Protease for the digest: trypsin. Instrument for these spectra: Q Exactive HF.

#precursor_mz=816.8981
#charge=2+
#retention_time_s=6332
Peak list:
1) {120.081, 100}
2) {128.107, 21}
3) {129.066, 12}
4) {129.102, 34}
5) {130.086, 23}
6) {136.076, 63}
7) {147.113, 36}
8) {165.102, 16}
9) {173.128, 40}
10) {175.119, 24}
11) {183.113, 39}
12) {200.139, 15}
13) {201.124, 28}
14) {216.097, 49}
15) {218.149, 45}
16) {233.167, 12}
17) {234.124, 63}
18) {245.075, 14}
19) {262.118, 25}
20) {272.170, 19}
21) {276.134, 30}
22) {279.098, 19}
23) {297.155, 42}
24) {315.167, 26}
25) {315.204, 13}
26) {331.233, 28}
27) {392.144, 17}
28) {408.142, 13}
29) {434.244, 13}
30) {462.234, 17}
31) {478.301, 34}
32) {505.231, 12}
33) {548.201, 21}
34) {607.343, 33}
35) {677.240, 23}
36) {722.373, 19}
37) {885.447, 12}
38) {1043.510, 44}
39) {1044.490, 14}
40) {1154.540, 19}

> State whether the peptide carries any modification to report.
Nope.

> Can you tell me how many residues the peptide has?
14 amino acid residues.

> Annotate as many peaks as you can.
147.11 [y1]; 218.15 [y2]; 331.23 [y3]; 478.30 [y4]; 607.34 [y5]; 722.37 [y6]; 1043.51 [y9]; 201.12 [b2]; 315.17 [b3]; 462.23 [b4]; 129.10 [y1-H2O]; 130.09 [y1-NH3]; 200.14 [y2-H2O]; 1154.54 [y10-NH3]; 183.11 [b2-H2O]; 297.16 [b3-H2O]; 173.13 [a2]; 216.10 [int. TN]; 234.12 [int. NF-CO]; 245.08 [int. DE]; 262.12 [int. NF]; 276.13 [int. FQ]; 279.10 [int. YD]; 392.14 [int. DEF]; 408.14 [int. YDE]; 505.23 [int. DEFL]; 120.08 [imm(F)]; 136.08 [imm(Y)]

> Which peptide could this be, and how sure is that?
VTNFQGTYDEFLAK
Posterior probability: 0.99
Other possibilities: none close

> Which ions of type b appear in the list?
b2, b3 and b4.

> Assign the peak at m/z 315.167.
Ion b3 is the peak at m/z 315.167: the first 3 residues (VTN), charge 1+.

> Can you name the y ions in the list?
y1, y2, y3, y4, y5, y6 and y9.

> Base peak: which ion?
Assignment for m/z 120.081: imm(F), i.e. the immonium ion of phenylalanine.